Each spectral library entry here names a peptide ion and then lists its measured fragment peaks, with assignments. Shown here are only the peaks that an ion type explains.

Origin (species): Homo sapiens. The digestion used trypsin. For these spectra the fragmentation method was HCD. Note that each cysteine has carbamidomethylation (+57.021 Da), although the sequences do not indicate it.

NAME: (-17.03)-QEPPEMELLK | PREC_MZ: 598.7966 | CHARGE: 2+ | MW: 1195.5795
MZ,Intensity,annotation
129.102,5,y1-H2O
130.087,6,y1-NH3
147.113,12,y1
195.113,2,internal PP
213.087,3,a2
227.103,4,internal EP
241.082,5,b2
260.197,5,y2
261.090,1,internal EM
324.156,7,internal EPP
338.135,6,b3
358.144,1,internal PEM
373.281,4,y3
374.174,2,internal MEL
430.233,18,y7^2
455.194,2,internal PPEM
469.755,2,y8-H2O^2
478.760,100,y8^2
484.315,1,y4-H2O
487.187,3,internal PEME
502.325,4,y4
564.229,2,b5
584.239,7,internal PPEME
633.365,9,y5
697.323,8,internal PPEMEL
713.357,3,internal PEMELL
744.400,2,y6-H2O
762.407,7,y6
859.460,43,y7
956.512,9,y8
END
ID confidence: 0.99

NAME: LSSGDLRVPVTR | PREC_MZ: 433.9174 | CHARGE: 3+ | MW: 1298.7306
MZ,Intensity,annotation
112.087,7,Imm-R-NH3
157.109,5,y1-H2O
158.092,14,y1-NH3
169.134,7,internal VP-CO
173.128,29,a2
175.119,54,y1
183.113,7,b2-H2O
197.128,6,internal VP
201.123,16,b2
259.140,8,y2-NH3
260.088,8,internal SGD
270.192,4,internal LR
347.120,3,internal SSGD
364.232,5,y6^2
375.236,2,y3
420.774,100,y7^2
472.288,31,y4
506.799,3,y9^2
550.314,31,y10^2
571.357,21,y5
584.824,5,y11-H2O^2
585.324,6,y11-NH3^2
593.830,61,y11^2
END
ID confidence: 0.99